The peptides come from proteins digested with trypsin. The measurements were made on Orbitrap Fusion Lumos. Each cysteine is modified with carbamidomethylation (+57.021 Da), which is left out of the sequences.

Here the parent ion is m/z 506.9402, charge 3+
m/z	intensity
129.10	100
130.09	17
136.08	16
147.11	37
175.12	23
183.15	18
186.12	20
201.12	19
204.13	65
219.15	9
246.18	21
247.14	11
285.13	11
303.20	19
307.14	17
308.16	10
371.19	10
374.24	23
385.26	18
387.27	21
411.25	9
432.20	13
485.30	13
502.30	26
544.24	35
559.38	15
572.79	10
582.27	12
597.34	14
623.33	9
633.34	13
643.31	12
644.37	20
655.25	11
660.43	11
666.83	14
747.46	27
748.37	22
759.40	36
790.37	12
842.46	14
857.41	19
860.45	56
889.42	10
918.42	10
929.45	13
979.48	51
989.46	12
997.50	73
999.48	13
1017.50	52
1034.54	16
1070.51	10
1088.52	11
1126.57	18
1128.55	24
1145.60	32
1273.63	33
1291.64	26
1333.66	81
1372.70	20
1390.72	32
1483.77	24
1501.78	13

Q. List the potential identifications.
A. KVFFHTDAAQAVGK
Match probability: 99%

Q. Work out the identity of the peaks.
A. y1 = 147.11 | y2 = 204.13 | y3 = 303.20 | y4 = 374.24 | y5 = 502.30 | y7 = 644.37 | y8 = 759.40 | y9 = 860.45 | y10 = 997.50 | y11++ = 572.79 | y12 = 1291.64 | y13 = 1390.72 | b9 = 1017.50 | b13 = 1372.70 | y1-H2O = 129.10 | y1-NH3 = 130.09 | y2-H2O = 186.12 | y11-H2O = 1126.57 | y12-H2O = 1273.63 | b8-NH3 = 929.45 | b10-NH3 = 1128.55 | internal-VF-CO = 219.15 | internal-VF = 247.14 | internal-FH = 285.13 | internal-FFH = 432.20

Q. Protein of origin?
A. cysteine desulfurase (g.33383, A0A1B6GW21, Cuerna arida), residues 229 to 242; the same sequence is also encoded elsewhere (other genes: 1).

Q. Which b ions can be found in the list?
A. b9 and b13.

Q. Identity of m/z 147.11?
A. The peak at m/z 147.11 belongs to y1, i.e. the last residue (K), charge 1+.